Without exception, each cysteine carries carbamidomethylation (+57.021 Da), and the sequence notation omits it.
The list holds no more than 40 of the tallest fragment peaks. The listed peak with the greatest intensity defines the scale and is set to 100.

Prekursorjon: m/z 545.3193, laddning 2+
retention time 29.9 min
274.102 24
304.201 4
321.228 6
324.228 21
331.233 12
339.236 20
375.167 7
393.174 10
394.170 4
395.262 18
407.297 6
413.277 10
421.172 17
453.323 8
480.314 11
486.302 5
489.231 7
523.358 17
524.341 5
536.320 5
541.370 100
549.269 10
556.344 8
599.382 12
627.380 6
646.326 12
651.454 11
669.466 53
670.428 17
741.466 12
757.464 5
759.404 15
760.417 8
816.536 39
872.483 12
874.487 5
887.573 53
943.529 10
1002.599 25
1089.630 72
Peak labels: 331.233 y3; 541.370 y5; 669.466 y6; 816.536 y7; 887.573 y8; 1002.599 y9; 274.102 b3; 421.172 b4; 549.269 b5; 646.326 b6; 759.404 b7; 872.483 b8; 943.529 b9; 524.341 y5-NH3; 536.320 precursor-H2O^2+; 1089.630 precursor; 324.228 int. PLL; 395.262 int. PLLA
Sequence: SDAFKPLLAK
Reliability: almost certain, 99%
Lower-ranked matches: nothing close
Modifications: none
Theoretical neutral mass: 1088.6230 Da
Precursor error: +1.0 ppm
Share of listed intensity explained: 72%
Bonds covered: 9 of 9
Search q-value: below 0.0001
Protein match: Anthranilate phosphoribosyltransferase (trpD, B8GWP8)
Residues: 2-11
Organism: Caulobacter vibrioides
Measured neutral mass: 1088.624 Da

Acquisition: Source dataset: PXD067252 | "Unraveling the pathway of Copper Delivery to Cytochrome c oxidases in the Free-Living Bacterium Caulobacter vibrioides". Source species: Caulobacter vibrioides NA1000. Digest: trypsin. Instrument | timsTOF Pro.